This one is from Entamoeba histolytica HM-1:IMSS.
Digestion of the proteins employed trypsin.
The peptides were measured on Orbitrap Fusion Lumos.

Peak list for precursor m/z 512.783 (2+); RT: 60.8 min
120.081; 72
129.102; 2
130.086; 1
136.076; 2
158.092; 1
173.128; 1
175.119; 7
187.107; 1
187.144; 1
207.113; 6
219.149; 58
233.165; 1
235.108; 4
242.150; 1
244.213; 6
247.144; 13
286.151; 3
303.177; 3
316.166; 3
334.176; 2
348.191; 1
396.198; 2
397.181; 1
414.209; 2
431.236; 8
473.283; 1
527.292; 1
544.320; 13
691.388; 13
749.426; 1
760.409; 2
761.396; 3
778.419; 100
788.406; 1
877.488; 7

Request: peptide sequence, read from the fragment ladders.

Precursor: m/z 512.783; charge: 2+; neutral mass: 1023.551 Da.

y series, C-terminal residue first, counted from water plus a proton (19.018):
y1 175.119: +156.101 = R
y2 303.177: +128.058 = Q
y3 431.236: +128.059 = Q
y4 544.320: +113.084 = L/I
y5 691.388: +147.068 = F
y6 778.419: +87.031 = S
y7 877.488: +99.069 = V
From the last y ion to the whole peptide (MH+): 147.07 = F

Here is the b series, read from the N-terminus and starting from a proton (1.007):
b2 247.144: +246.137 = a gap that may be F + V (this step gives no order)
b3 334.176: +87.032 = S

The peptide comes out as FVSFLQQR, calculated mass 1023.550 Da. The steps do not tell L from I, so the letters chosen there are not shown by the ladders.

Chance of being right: 99%
Interpreted peaks:
120.08  imm F
158.09  y1-NH3
175.12  y1
187.11  int VS
207.11  int SF-CO
219.15  a2
235.11  int SF
242.15  int LQ
247.14  b2
286.15  y2-NH3
303.18  y2
316.17  b3-H2O
334.18  b3
348.19  int SFL
414.21  y3-NH3
431.24  y3
527.29  y4-NH3
544.32  y4
691.39  y5
760.41  y6-H2O
761.40  y6-NH3
778.42  y6
877.49  y7